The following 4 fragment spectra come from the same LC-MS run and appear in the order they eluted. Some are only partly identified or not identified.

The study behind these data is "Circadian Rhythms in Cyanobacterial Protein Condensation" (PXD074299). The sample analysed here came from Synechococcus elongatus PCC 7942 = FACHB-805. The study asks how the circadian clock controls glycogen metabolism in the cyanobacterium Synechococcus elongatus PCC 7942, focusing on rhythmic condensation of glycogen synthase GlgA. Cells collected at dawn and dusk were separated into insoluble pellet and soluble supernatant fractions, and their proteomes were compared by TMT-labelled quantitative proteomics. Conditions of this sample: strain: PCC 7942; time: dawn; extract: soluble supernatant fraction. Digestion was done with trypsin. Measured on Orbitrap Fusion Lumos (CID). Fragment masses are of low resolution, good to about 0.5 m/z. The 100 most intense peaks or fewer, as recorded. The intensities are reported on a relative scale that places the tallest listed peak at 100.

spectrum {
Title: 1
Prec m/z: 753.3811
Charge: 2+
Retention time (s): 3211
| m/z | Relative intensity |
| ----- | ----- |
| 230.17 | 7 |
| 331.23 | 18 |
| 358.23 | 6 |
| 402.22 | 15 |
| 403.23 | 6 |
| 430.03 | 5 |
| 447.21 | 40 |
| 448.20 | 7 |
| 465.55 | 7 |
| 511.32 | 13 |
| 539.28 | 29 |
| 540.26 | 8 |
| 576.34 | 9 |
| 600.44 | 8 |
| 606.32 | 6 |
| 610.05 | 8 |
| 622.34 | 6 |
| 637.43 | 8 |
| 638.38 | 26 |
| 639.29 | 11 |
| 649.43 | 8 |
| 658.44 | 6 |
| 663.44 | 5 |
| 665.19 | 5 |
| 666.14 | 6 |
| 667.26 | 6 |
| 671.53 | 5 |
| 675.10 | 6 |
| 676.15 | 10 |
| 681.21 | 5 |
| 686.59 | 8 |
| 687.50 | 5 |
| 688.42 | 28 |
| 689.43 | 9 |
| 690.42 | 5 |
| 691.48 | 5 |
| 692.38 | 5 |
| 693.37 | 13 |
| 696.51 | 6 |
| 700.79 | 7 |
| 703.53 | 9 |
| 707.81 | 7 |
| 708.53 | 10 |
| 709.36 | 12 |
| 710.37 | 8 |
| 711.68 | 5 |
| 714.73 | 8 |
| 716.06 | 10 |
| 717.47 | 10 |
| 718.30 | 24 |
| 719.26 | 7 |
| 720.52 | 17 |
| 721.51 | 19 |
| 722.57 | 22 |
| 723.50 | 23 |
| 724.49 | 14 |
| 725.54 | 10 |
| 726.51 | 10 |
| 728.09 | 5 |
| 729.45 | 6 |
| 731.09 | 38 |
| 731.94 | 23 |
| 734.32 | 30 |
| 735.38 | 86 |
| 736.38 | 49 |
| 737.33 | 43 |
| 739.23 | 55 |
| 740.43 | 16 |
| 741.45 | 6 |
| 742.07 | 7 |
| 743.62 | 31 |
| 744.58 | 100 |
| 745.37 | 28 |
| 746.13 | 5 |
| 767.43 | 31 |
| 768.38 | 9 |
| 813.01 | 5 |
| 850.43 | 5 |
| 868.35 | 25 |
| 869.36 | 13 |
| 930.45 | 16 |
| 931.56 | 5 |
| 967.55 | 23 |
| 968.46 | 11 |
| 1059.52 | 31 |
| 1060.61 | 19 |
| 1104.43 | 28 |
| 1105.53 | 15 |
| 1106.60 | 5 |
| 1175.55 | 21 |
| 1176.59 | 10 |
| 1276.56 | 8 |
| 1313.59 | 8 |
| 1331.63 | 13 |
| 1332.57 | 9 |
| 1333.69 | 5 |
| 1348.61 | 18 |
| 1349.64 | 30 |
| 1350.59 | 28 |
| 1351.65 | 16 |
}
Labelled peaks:
b1: 331.23
b2: 402.22
b2 M+1: 403.23
y4: 447.21
y4 M+1: 448.20
a3: 511.32
b3: 539.28
b3 M+1: 540.26
y5: 576.34
b4: 638.38
b4 M+1: 639.29
y6: 739.23
precursor-H2O 2+: 744.58
b5: 767.43
b5 M+1: 768.38
y7-H2O: 850.43
y7: 868.35
y7 M+1: 869.36
b6: 930.45
b6 M+1: 931.56
y8: 967.55
y8 M+1: 968.46
b7: 1059.52
b7 M+1: 1060.61
y9: 1104.43
y9 M+1: 1105.53
y10: 1175.55
y10 M+1: 1176.59
b10-H2O: 1313.59
b10: 1331.63
b10 M+1: 1332.57
Suggested sequence: (+229.16)-TAHVEYETGNR [almost certain, 99%]
Molecular formula: C61[13C]4H101N18[15N]O22
Calculated monoisotopic mass: 1504.7473 Da
Error: +0.2 ppm
Bond coverage: 8 of 10
Order not shown by the fragments: T8-N10

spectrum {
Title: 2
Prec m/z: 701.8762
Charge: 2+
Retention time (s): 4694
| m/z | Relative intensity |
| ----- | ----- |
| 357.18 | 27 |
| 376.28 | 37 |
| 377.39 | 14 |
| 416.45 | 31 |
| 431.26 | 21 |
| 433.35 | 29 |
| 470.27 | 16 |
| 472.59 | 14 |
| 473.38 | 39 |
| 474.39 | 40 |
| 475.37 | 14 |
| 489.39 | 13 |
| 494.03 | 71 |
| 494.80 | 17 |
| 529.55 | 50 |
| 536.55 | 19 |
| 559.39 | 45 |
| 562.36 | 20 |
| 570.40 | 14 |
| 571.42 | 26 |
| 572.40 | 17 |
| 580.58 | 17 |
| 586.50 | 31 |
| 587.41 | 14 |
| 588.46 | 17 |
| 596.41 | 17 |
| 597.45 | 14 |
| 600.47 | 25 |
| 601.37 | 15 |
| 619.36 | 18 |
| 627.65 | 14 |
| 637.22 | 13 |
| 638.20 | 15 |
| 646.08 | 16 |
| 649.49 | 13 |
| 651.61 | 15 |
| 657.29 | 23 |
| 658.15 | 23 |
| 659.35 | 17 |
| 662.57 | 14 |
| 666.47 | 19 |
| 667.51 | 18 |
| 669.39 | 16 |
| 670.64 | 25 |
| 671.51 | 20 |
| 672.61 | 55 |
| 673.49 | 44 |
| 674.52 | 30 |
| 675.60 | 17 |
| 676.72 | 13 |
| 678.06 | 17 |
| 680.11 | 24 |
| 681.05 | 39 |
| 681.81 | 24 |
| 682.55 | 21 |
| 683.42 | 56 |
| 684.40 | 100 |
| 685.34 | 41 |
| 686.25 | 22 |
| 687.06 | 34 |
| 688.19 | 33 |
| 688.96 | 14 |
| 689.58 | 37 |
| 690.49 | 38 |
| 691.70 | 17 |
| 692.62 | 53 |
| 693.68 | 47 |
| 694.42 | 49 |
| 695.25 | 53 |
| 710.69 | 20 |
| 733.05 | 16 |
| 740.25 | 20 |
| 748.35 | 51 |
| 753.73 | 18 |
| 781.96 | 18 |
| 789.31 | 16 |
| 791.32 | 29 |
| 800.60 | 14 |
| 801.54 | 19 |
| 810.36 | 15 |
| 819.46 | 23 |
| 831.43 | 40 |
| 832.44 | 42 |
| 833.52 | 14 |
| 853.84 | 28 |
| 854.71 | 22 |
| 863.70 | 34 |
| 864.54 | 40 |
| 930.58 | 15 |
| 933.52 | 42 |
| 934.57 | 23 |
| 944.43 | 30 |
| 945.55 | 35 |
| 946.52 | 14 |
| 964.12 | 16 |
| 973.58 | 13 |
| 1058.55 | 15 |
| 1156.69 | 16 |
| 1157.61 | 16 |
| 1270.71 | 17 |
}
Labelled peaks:
b3: 357.18
y3: 431.26
b4: 470.27
y4: 559.39
y9 2+: 580.58
y5: 672.61
precursor-H2O 2+: 692.62
y6: 819.46
y7: 933.52
y7 M+1: 934.57
Suggested sequence: NELINFLQQQR [more likely than not, 70%]

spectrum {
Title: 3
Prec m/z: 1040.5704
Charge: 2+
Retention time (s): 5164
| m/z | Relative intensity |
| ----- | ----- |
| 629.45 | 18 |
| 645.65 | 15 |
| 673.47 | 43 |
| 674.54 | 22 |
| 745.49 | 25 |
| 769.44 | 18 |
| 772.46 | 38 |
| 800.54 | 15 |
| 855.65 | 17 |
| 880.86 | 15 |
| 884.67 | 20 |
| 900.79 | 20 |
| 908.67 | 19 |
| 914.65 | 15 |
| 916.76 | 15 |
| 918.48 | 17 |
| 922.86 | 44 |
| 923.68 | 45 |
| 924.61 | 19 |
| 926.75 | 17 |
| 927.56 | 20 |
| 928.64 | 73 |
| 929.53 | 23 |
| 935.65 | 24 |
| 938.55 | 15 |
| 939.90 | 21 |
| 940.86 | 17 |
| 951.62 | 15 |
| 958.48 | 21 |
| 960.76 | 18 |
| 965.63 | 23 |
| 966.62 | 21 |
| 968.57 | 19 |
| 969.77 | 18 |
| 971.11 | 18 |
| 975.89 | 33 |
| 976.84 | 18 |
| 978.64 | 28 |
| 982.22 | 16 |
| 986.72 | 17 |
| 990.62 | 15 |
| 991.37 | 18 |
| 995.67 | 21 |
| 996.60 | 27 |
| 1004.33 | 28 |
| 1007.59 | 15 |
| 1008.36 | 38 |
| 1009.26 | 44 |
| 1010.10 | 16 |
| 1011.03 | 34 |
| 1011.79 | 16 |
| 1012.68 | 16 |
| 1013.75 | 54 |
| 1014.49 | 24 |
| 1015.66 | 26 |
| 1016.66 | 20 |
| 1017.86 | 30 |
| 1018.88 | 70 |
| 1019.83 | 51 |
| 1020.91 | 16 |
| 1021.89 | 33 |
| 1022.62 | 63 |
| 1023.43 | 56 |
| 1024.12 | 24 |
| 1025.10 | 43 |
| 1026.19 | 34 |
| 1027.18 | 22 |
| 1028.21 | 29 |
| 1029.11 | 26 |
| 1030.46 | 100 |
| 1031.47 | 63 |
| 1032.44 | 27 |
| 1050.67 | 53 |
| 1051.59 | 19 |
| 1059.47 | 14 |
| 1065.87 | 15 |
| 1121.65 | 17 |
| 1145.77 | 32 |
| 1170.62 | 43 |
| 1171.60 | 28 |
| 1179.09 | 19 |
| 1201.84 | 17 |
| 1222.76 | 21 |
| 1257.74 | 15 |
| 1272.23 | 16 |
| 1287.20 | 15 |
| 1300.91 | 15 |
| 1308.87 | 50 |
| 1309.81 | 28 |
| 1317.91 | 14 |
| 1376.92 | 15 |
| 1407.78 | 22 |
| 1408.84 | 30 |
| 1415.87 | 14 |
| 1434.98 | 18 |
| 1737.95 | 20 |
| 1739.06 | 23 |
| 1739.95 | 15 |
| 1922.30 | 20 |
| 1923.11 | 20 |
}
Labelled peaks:
y5-NH3: 629.45
b4: 673.47
b4 M+1: 674.54
y6: 745.49
b5: 772.46
b6-NH3: 918.48
b6: 935.65
a7: 1022.62
y9: 1030.46
b7: 1050.67
b7 M+1: 1051.59
b8: 1121.65
y10: 1145.77
b9: 1222.76
y11: 1308.87
y11 M+1: 1309.81
y12: 1407.78
b11: 1434.98
y15: 1737.95
y15 M+1: 1739.06
Suggested sequence: (+229.16)-LTTQVYDATLVQLTER [highly likely, 90%]
Molecular formula: C89[13C]4H155N22[15N]O30
Calculated monoisotopic mass: 2079.1415 Da
Error: -7.3 ppm
Bond coverage: 9 of 15
Order not shown by the fragments: T2-Q4, Q12-R16

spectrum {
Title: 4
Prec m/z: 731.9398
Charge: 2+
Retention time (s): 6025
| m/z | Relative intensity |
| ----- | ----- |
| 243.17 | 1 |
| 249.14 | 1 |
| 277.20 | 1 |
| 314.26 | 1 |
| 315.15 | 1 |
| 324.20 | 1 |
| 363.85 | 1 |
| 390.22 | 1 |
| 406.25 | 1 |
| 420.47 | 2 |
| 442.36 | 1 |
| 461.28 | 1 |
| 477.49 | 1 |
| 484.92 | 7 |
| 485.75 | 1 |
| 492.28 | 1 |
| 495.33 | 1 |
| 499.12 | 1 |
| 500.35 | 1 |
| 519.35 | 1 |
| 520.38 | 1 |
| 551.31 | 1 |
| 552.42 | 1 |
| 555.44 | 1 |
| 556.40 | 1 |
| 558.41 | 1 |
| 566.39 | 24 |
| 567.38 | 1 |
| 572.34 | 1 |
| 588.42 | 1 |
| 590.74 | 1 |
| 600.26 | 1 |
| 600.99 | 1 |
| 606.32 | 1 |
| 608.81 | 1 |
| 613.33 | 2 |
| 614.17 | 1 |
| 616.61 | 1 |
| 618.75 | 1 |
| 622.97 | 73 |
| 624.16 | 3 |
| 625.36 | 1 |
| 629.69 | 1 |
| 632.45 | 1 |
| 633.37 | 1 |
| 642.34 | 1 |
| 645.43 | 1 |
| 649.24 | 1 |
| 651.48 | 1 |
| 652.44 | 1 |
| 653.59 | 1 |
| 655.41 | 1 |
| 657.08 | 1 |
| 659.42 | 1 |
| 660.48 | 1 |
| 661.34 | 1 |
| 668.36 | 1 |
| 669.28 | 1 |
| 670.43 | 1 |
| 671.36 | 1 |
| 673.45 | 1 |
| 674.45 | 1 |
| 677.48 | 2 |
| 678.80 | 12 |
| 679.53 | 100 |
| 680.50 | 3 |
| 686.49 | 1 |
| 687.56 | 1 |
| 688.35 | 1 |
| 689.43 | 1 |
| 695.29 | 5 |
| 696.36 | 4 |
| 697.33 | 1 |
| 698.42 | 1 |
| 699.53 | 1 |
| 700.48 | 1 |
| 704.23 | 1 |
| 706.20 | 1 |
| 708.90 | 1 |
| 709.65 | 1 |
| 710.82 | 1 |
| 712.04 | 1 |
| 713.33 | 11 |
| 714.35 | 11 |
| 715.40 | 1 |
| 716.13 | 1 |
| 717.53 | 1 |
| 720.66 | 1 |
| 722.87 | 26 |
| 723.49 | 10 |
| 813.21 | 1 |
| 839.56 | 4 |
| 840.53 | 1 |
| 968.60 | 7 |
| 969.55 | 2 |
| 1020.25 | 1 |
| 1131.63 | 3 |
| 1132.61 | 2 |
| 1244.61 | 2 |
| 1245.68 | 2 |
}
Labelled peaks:
b4: 613.33
precursor-H2O 2+: 722.87
b6: 839.56
b6 M+1: 840.53
b7: 968.60
b7 M+1: 969.55
b8: 1131.63
b8 M+1: 1132.61
Suggested sequence: (+229.16)-AAQLLLEYLLS [highly likely, 90%]
Molecular formula: C66[13C]4H116N13[15N]O19
Calculated monoisotopic mass: 1461.8646 Da
Error: +0.3 ppm
Bond coverage: 4 of 10
Order not shown by the fragments: A1-L4, L9-S11